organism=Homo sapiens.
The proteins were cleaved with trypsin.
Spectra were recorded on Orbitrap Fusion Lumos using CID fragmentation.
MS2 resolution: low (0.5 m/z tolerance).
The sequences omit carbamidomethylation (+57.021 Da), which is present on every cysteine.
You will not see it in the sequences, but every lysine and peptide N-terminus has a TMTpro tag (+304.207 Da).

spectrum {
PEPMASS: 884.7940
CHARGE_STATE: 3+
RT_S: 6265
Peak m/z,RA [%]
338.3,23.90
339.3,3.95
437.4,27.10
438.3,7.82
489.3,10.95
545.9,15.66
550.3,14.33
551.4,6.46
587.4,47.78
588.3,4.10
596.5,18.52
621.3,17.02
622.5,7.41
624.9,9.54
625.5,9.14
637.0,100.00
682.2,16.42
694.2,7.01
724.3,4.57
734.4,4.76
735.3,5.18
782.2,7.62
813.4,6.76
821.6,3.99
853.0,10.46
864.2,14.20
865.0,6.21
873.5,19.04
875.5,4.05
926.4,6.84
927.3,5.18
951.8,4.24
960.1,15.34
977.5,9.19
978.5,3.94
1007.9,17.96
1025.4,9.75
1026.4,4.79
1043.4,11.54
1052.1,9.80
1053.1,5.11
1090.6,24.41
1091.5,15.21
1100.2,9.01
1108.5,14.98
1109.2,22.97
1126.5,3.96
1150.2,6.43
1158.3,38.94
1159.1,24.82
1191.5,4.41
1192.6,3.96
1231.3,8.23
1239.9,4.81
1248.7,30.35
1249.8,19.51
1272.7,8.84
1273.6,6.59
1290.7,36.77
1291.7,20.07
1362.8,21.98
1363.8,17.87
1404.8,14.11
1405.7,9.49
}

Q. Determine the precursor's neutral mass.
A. It comes to 2651.360 Da, via (m/z − 1.00728) × 3.

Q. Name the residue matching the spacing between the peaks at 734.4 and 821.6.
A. A residue mass of 87.0, that of serine (S), matches the observed gap of 87.2.

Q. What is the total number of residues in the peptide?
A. Residues: 21.

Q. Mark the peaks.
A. 338.3: y2, 437.4: y3, 438.3: y3 isotope, 489.3: b6++, 545.9: b7++, 550.3: y4, 551.4: y4 isotope, 596.5: b8++, 621.3: y5, 622.5: y5 isotope, 624.9: y11++, 682.2: y12++, 734.4: y6, 735.3: b4, 782.2: y14++, 821.6: y7, 977.5: b6, 978.5: b6 isotope, 1052.1: b17++, 1090.6: b7, 1091.5: b7 isotope, 1108.5: b18++, 1158.3: b19++, 1191.5: b8, 1192.6: b8 isotope, 1239.9: b20++, 1248.7: y11, 1249.8: y11 isotope, 1272.7: b9-H2O, 1273.6: b9-H2O isotope, 1290.7: b9, 1291.7: b9 isotope, 1362.8: y12, 1363.8: y12 isotope, 1404.8: b10, 1405.7: b10 isotope

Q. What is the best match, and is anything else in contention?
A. GEDEELLTVNPESNSLALVYR (near certain)

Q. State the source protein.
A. Prolyl 3-hydroxylase OGFOD1 (OGFOD1, Q8N543), residues 485 to 505.

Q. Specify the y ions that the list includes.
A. y2, y3, y4, y5, y6, y7, y11, y12 and y14.

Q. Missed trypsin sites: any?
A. There are none.